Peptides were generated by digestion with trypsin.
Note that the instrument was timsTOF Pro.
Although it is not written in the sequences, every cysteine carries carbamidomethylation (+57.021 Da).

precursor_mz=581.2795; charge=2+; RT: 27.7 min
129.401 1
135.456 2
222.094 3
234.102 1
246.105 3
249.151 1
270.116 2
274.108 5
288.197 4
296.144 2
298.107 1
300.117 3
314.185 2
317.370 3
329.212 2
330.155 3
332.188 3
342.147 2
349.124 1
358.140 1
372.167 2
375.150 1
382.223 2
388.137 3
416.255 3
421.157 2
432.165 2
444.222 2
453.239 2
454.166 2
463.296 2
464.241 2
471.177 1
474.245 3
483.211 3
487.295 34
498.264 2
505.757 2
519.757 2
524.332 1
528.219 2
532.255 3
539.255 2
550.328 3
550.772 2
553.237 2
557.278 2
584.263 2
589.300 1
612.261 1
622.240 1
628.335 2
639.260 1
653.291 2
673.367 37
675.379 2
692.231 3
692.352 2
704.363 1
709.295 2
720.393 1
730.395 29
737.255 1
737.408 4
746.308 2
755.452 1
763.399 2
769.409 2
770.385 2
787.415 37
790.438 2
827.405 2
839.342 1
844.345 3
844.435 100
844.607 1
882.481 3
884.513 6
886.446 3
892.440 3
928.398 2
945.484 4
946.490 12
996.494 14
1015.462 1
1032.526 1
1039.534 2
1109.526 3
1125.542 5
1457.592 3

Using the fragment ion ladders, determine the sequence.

With a charge of 2+, the precursor at m/z 581.2795 amounts to 1160.544 Da as a neutral molecule.

In the y series, reading runs from the C-terminus and begins at water plus a proton (19.018):
y2 288.197: +269.179 = a gap consistent with L/I + R
y3 416.255: +128.058 = Q
y4 487.295: +71.040 = A
y5 673.367: +186.072 = W
y6 730.395: +57.028 = G
y7 787.415: +57.020 = G
y8 844.435: +57.020 = G
y9 945.484: +101.049 = T
y10 1032.526: +87.042 = S
From the final y ion to the full peptide (MH+): 129.03 = tentatively E

From the N-terminus, the b series, with one proton (1.007) as its origin:
b 375.150: +374.143 = an open gap
b 432.165: +57.015 = G
b 746.308: +314.143 = a gap consistent with Q + W
Between the last b ion and the whole peptide (MH+ - H2O): 397.23 = an open gap

Combined: [129.03]STGGGWAQ[269.179]. These steps give only the mass of each gap.

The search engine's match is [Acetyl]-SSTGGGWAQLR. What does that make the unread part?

129.03: [Acetyl]-S, 129.043 by calculation
269.179: LR, 269.185 by calculation
Its calculated mass is 1160.557 Da, and the precursor gives 1160.544.

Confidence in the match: 99%
Annotated peaks:
ion	m/z
internal STG	246.105
y2	288.197
b3-H2O	300.117
internal GGWA	372.167
b4	375.150
y3	416.255
b5	432.165
y9-H2O^2	464.241
b6-H2O	471.177
y4	487.295
y5	673.367
y6	730.395
b8	746.308
y7-NH3	770.385
y7	787.415
y8-NH3	827.405
y8	844.435
y9	945.484
y10	1032.526